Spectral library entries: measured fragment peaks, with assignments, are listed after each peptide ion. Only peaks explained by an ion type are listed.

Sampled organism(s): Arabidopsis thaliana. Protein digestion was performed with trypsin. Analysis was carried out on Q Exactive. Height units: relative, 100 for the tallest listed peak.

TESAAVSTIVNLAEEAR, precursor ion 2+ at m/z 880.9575
(159.08,6) = internal SA
(175.12,23) = y1
(203.10,15) = a2
(215.14,2) = internal TI
(230.11,14) = internal SAA
(231.10,26) = b2
(246.16,15) = y2
(300.12,18) = b3-H2O
(318.13,11) = b3
(329.18,2) = internal SAAV
(371.16,14) = b4-H2O
(375.20,6) = y3
(389.17,3) = b4
(442.19,21) = b5-H2O
(460.21,11) = b5
(504.24,2) = y4
(575.28,10) = y5
(688.37,4) = y6
(802.41,19) = y7
(901.48,42) = y8
(1014.56,17) = y9
(1115.61,27) = y10
(1202.64,100) = y11
(1301.71,38) = y12
(1372.74,18) = y13
Estimated confidence: near certain, 99%

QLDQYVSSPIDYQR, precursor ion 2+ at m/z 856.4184
(136.08,18) = immonium Y
(175.12,25) = y1
(214.15,23) = a2
(224.14,4) = b2-H2O
(225.12,11) = b2-NH3
(242.15,7) = b2
(244.09,34) = internal DQ
(292.13,4) = internal QY
(326.17,4) = internal PID
(339.17,14) = b3-H2O
(340.15,19) = b3-NH3
(357.18,25) = b3
(407.15,6) = internal DQY
(466.24,60) = y3
(468.21,22) = b4-NH3
(581.27,7) = y4
(630.29,7) = b5-H2O
(631.27,13) = b5-NH3
(774.38,2) = y6-NH3
(791.40,40) = y6
(878.44,24) = y7
(965.47,100) = y8
(1064.54,56) = y9
(1227.60,30) = y10
(1355.66,7) = y11
(1356.65,9) = y11 13C
(1470.69,23) = y12
Estimated confidence: near certain, 99%